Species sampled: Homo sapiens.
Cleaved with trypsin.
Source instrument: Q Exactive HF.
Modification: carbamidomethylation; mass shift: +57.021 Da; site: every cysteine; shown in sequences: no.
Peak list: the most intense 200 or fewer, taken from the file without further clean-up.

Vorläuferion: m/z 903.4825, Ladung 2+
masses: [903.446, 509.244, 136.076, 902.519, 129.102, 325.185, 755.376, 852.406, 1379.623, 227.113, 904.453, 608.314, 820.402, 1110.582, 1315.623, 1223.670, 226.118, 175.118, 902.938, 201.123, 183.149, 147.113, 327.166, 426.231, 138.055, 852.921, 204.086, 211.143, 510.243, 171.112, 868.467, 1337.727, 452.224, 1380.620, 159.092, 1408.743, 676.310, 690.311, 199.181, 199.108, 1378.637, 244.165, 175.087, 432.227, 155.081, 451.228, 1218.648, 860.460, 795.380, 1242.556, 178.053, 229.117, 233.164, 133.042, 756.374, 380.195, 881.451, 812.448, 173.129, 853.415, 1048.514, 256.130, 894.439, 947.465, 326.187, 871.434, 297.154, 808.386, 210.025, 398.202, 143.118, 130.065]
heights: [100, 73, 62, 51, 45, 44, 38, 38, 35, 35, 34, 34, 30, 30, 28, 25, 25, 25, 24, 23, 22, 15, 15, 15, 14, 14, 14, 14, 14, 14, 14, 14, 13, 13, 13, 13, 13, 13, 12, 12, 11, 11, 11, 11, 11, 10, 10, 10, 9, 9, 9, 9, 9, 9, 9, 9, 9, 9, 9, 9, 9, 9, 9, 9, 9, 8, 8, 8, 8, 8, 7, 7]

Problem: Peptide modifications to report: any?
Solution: None.

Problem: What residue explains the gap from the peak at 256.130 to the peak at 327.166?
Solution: The residue mass of alanine (A) is 71.037, which matches the gap of 71.036.

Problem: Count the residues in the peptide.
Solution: 18 residues long.

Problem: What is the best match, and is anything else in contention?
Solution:
1. TPGAAANLELIFVGPQHA, probability 0.99

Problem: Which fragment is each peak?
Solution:
- 509.244: y5
- 755.376: y7
- 227.113: y2
- 608.314: y6
- 1110.582: y10
- 1223.670: y11
- 226.118: int PGA
- 327.166: b4
- 510.243: y5 isotope
- 171.112: a2
- 868.467: y8
- 1337.727: y12
- 452.224: y4
- 1408.743: y13
- 199.108: b2
- 451.228: b6-H2O
- 756.374: y7 isotope
- 380.195: b5-H2O
- 256.130: b3
- 297.154: int PGAA
- 808.386: b9-NH3
- 398.202: b5

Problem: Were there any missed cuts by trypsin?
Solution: No, none.

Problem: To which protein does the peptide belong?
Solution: Alpha-1B-glycoprotein (A1BG, P04217), residues 448 to 465.